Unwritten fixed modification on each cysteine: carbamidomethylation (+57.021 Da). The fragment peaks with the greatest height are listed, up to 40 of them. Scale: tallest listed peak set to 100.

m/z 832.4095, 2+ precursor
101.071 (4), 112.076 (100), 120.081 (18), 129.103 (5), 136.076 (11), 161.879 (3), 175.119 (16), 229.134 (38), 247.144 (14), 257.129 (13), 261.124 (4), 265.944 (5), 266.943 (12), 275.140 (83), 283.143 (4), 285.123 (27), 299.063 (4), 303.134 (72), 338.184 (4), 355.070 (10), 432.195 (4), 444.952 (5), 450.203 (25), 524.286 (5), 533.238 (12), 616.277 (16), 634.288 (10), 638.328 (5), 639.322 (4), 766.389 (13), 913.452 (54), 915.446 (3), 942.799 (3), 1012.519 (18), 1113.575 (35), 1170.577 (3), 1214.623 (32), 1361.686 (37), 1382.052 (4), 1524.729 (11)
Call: [+42.0106]-PYFTTVFQNSVYR
Match probability: 0.99
Modified residues: acetylation on the N-terminus; Elemental formula: C79H110N18O22; Calculated monoisotopic mass: 1662.8042 Da; Error: +0.1 ppm; Share of listed intensity explained: 82%; Bonds covered: 11 of 12; Protein match: Probable C-mannosyltransferase DPY19L2 (DPY19L2, Q6NUT2); Neutral mass: 1662.804 Da
Fragment matches:
101.071 4 immonium Q
112.076 100 a1
120.081 18 immonium F
129.103 5 unassigned
136.076 11 immonium Y
161.879 3 unassigned
175.119 16 y1
229.134 38 unassigned
247.144 14 VF internal
257.129 13 unassigned
261.124 4 unassigned
265.944 5 unassigned
266.943 12 unassigned
275.140 83 a2
283.143 4 unassigned
285.123 27 b2-H2O
299.063 4 unassigned
303.134 72 b2
338.184 4 y2
355.070 10 unassigned
432.195 4 b3-H2O
444.952 5 unassigned
450.203 25 b3
524.286 5 y4
533.238 12 b4-H2O
616.277 16 unassigned
634.288 10 b5-H2O
638.328 5 y5
639.322 4 unassigned
766.389 13 y6
913.452 54 y7
915.446 3 unassigned
942.799 3 unassigned
1012.519 18 y8
1113.575 35 y9
1170.577 3 unassigned
1214.623 32 y10
1361.686 37 y11
1382.052 4 unassigned
1524.729 11 y12

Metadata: Organism: Homo sapiens. The sample: material: ejaculated spermatozoa. Digestion was done with trypsin. Fragmentation was carried out by HCD.